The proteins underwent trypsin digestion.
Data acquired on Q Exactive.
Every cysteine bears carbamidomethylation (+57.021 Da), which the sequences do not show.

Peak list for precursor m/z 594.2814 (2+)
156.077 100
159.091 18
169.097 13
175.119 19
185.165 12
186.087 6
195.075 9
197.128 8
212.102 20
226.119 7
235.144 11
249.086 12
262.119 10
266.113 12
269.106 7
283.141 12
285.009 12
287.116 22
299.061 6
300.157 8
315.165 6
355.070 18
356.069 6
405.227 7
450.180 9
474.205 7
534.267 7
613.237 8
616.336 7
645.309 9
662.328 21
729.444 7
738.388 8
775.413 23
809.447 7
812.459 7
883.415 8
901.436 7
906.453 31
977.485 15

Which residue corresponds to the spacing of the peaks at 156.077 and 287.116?
The difference is 131.039, which corresponds to methionine (M), residue mass 131.040.

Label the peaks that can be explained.
156.08: y_1, 169.10: b_2-NH3, 269.11: y_2-H2O, 287.12: y_2, 300.16: int GEL, 315.17: b_3, 450.18: y_3, 613.24: y_4, 738.39: b_6, 901.44: b_7

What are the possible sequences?
1) KGELFYYMH (confidence 99%)

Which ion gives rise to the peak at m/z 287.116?
The ion at m/z 287.116 is y_2, corresponding to the last 2 residues (MH), charge 1+.

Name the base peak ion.
That's y_1 at m/z 156.077, in other words the last residue (H), charge 1+.

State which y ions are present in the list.
y1, y2, y3 and y4.